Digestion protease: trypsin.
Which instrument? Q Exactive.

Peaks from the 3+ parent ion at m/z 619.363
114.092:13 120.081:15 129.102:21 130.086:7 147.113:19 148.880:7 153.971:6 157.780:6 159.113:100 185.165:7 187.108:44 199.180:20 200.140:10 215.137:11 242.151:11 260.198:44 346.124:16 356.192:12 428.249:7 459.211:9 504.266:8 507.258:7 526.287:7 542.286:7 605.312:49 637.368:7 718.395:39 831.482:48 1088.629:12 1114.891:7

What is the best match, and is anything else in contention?
- SVIQNLLGTVLITEDLK [very strong, 99%]

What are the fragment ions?
159.113 a2, 605.312 y5, 831.482 y7, 187.108 b2, 260.198 y2, 718.395 y6, 129.102 y1-H2O, 147.113 y1, 346.124 int TED, 356.192 int IQN, 1088.629 y10, 215.137 int IT, 242.151 int IQ, 459.211 int ITED, 504.266 y4, 542.286 b5, 428.249 b4, 637.368 b6-H2O, 130.086 y1-NH3

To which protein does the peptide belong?
Chromosome partition protein Smc (smc, P51834), residues 615 to 631.

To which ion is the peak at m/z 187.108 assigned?
mz=187.108; ion=b2; description=the first 2 residues (SV), charge 1+

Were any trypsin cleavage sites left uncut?
There are none.

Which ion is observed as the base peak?
Peak m/z 159.113 -> a2: the first 2 residues (SV), charge 1+, minus CO.